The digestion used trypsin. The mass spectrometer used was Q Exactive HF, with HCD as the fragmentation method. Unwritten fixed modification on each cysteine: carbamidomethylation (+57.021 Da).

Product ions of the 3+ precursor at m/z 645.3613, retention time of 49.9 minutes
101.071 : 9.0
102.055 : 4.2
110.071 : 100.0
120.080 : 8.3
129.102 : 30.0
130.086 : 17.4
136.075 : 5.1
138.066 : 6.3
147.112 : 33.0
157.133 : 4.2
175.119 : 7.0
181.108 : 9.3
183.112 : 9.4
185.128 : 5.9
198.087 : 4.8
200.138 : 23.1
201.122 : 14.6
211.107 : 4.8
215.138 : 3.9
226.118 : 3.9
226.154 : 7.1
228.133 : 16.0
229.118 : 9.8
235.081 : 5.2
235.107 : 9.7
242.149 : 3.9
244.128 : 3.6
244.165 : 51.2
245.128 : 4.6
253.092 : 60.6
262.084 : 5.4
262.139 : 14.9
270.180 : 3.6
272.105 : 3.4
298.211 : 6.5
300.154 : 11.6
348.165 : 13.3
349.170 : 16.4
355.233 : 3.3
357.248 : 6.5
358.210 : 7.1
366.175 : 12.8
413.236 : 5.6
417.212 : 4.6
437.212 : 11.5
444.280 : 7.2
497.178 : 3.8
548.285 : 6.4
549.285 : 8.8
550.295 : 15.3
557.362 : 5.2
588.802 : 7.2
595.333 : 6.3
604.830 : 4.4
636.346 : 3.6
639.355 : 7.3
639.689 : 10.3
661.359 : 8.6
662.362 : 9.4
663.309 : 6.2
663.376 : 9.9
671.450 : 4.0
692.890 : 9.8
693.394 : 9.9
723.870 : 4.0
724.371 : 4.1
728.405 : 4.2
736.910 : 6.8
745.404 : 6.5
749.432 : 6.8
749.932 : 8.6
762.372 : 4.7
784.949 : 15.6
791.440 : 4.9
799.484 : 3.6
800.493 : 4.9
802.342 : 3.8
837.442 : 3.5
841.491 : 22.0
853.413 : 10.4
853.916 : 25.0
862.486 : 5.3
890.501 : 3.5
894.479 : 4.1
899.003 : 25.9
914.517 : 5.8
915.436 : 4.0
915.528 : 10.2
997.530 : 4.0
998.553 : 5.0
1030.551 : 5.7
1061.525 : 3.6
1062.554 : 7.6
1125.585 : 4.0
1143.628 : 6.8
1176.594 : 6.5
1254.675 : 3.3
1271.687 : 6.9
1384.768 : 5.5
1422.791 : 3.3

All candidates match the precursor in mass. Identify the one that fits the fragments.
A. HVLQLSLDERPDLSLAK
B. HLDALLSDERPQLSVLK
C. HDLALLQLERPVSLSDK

C: HDLALLQLERPVSLSDK. b and y ions matched in the spectrum: 3 for A, 13 for B and 25 for C.

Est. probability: 99%
Peak labels: immonium Q at 101.071 | immonium E at 102.055 | immonium H at 110.071 | y1-H2O at 129.102 | y1-NH3 at 130.086 | y1 at 147.112 | internal LA-CO at 157.133 | internal SL-H2O at 183.112 | internal LA at 185.128 | internal SL at 201.122 | internal DL at 229.118 | b2-H2O at 235.081 | internal LQ at 242.149 | y2-H2O at 244.128 | b2 at 253.092 | y2 at 262.139 | internal LAL at 298.211 | internal DLA at 300.154 | b3-H2O at 348.165 | y3 at 349.170 | internal LLQ at 355.233 | b3 at 366.175 | internal DLAL at 413.236 | b4 at 437.212 | y5 at 549.285 | b5 at 550.295 | b10²⁺ at 595.333 | y11²⁺ at 636.346 | precursor-H2O³⁺ at 639.355 | precursor-NH3³⁺ at 639.689 | b6 at 663.376 | y12²⁺ at 692.890 | b12²⁺ at 693.394 | b13²⁺ at 736.910 | y7 at 745.404 | y13²⁺ at 749.432 | y13²⁺ 13C at 749.932 | y14²⁺ at 784.949 | b7 at 791.440 | y15²⁺ at 841.491 | b16²⁺ at 894.479 | y16²⁺ at 899.003 | y9 at 1030.551 | y10 at 1143.628 | y11 at 1271.687 | y12 at 1384.768